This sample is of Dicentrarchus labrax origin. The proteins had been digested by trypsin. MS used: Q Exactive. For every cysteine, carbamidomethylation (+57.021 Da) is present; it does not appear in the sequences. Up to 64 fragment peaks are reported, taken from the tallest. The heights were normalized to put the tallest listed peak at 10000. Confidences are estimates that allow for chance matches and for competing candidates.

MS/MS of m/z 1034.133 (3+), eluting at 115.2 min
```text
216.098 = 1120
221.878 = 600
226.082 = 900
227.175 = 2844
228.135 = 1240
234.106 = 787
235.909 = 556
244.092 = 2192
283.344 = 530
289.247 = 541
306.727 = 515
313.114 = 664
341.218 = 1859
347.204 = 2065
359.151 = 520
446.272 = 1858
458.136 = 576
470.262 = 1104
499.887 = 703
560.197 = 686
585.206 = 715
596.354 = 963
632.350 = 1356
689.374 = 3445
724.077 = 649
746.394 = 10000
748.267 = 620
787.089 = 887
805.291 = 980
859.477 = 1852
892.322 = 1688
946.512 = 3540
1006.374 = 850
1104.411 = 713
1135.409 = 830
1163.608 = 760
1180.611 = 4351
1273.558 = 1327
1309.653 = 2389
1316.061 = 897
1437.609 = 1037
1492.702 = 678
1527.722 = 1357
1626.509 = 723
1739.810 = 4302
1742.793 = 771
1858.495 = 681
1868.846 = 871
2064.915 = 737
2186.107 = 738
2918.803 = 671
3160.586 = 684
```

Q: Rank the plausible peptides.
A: LLNESGYCTGHEPDSMEFSSLGGWVATR, probability 0.99

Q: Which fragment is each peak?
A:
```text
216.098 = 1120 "NE-CO internal"
221.878 = 600 "?"
226.082 = 900 "NE-H2O internal"
227.175 = 2844 "b2"
228.135 = 1240 "LN internal"
234.106 = 787 "?"
235.909 = 556 "?"
244.092 = 2192 "NE internal"
283.344 = 530 "?"
289.247 = 541 "?"
306.727 = 515 "?"
313.114 = 664 "?"
341.218 = 1859 "b3"
347.204 = 2065 "y3"
359.151 = 520 "?"
446.272 = 1858 "y4"
458.136 = 576 "?"
470.262 = 1104 "b4"
499.887 = 703 "?"
560.197 = 686 "?"
585.206 = 715 "?"
596.354 = 963 "?"
632.350 = 1356 "y5"
689.374 = 3445 "y6"
724.077 = 649 "?"
746.394 = 10000 "y7"
748.267 = 620 "?"
787.089 = 887 "?"
805.291 = 980 "?"
859.477 = 1852 "y8"
892.322 = 1688 "?"
946.512 = 3540 "y9"
1006.374 = 850 "?"
1104.411 = 713 "?"
1135.409 = 830 "?"
1163.608 = 760 "?"
1180.611 = 4351 "y11"
1273.558 = 1327 "?"
1309.653 = 2389 "y12"
1316.061 = 897 "y24++"
1437.609 = 1037 "y26++"
1492.702 = 678 "?"
1527.722 = 1357 "y14"
1626.509 = 723 "?"
1739.810 = 4302 "y16"
1742.793 = 771 "?"
1858.495 = 681 "?"
1868.846 = 871 "y17"
2064.915 = 737 "?"
2186.107 = 738 "?"
2918.803 = 671 "?"
3160.586 = 684 "?"
```

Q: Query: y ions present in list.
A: y3, y4, y5, y6, y7, y8, y9, y11, y12, y14, y16, y17, y24 and y26.

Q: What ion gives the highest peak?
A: At m/z 746.394 the ion is y7, which denotes the last 7 residues (GGWVATR), charge 1+.